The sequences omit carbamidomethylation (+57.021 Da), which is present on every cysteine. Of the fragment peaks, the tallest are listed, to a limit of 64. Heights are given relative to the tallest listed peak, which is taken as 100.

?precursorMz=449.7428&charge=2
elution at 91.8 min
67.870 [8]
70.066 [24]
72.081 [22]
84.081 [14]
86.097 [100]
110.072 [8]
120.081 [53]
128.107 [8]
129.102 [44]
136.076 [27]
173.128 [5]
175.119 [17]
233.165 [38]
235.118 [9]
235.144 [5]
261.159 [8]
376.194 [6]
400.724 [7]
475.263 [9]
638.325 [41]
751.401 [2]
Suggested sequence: FLYVSNR (confidence 99%)
Mods: none
Molecular formula: C42H63N11O11
Protein match: L-alpha-hydroxyglutaric acid gamma-lactonase (ppgL, Q88LB4)
Species: Pseudomonas putida
Measured neutral mass: 897.471 Da
Fragment matches: 175.119 is y1; 376.194 is y3; 475.263 is y4; 638.325 is y5; 751.401 is y6; 261.159 is b2; 233.165 is a2; 72.081 is imm(V); 86.097 is imm(L/I); 120.081 is imm(F); 136.076 is imm(Y)

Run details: Taxonomy: Pseudomonas putida KT2440. Experimental condition: strain: PaW85 (KT2440 isogenic); material: whole cells; genotype: truA deletion; medium: M9 glucose + casamino acids; time: mid-log phase. enzyme=trypsin. Source instrument: LTQ Orbitrap XL.